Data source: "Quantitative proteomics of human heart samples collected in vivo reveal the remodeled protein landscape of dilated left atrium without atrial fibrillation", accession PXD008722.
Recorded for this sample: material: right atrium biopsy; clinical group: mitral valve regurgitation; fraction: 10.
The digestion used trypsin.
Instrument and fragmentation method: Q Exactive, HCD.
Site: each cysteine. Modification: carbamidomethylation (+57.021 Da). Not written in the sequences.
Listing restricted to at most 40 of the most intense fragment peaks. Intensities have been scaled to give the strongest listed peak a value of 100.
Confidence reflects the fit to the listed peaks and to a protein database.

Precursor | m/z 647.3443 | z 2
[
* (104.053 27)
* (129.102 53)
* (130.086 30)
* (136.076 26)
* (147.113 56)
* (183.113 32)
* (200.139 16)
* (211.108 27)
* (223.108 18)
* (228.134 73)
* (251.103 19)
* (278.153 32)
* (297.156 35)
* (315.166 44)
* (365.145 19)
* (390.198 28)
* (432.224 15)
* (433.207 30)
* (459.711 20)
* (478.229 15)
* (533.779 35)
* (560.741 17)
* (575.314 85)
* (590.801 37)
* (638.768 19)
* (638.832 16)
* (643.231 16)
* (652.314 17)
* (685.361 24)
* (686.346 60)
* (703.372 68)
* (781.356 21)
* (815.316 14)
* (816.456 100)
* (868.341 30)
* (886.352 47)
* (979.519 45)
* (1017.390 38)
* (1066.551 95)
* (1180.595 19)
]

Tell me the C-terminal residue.
Residue: lysine (K).

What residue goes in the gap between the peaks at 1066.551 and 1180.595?
Peak-to-peak difference 114.044; matches asparagine (N), residue mass 114.043.

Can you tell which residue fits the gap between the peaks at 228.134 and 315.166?
Spacing 87.032 -> serine (S), residue mass 87.032.

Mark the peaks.
y_1 +K 147.113 | y_3 +NE 390.198 | y_5 +GK 575.314 | y_6 +Q 703.372 | y_7 +I 816.456 | y_8 +Y 979.519 | y_9 +S 1066.551 | y_9^2 533.779 | y_10 +N 1180.595 | y_10^2 590.801 | b_2 +LN 228.134 | b_3 +S 315.166 | b_4 +Y 478.229 | y_1-H2O 129.102 | y_1-NH3 130.086 | y_6-H2O 685.361 | y_6-NH3 686.346 | b_2-NH3 211.108 | b_3-H2O 297.156 | a_2 200.139 | precursor-NH3^2 638.832 | internal SY-CO 223.108 | internal SY 251.103 | internal NSY 365.145 | Imm-Y 136.076

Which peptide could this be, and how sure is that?
LNSYIQGKNEK
Confidence: 0.99
Likely co-fragmented peptide: SSSDHEATAMMK [z=2] - y_2 278.153 | b_6 643.231 | y_6 652.314 | y_7 781.356 | b_8 815.316 | b_9 886.352 | b_10 1017.390